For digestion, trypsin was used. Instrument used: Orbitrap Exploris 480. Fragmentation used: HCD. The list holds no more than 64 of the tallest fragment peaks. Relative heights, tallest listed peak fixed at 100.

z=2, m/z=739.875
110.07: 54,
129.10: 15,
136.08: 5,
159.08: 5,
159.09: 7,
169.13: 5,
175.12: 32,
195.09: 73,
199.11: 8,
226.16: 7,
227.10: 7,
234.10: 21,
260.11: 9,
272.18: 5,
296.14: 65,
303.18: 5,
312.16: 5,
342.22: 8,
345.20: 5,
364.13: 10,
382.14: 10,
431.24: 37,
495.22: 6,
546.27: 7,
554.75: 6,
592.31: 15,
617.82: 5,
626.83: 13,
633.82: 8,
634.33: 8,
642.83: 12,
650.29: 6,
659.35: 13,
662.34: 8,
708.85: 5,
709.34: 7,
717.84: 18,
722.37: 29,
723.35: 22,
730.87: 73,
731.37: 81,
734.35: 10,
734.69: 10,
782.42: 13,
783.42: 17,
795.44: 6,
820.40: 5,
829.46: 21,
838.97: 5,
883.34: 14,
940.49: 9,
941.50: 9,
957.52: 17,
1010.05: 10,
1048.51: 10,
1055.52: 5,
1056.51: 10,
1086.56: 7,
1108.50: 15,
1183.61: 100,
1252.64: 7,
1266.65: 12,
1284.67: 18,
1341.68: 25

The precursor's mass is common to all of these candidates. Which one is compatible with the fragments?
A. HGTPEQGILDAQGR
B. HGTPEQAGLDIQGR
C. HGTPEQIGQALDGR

A, peptide HGTPEQGILDAQGR.

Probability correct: 99%
Peaks accounted for: 110.07 [imm(H)], 159.08 [GT internal], 175.12 [y1], 195.09 [b2], 199.11 [TP internal], 227.10 [PE internal], 296.14 [b3], 431.24 [y4], 546.27 [y5], 592.31 [y11++], 634.33 [y12-NH3++], 642.83 [y12++], 650.29 [b6], 659.35 [y6], 662.34 [y13-H2O++], 730.87 [parent-H2O++], 731.37 [parent-NH3++], 820.40 [b8], 829.46 [y8], 940.49 [y9-NH3], 941.50 [y9-NH3 iso1], 957.52 [y9], 1048.51 [b10], 1086.56 [y10], 1183.61 [y11], 1266.65 [y12-H2O], 1284.67 [y12], 1341.68 [y13]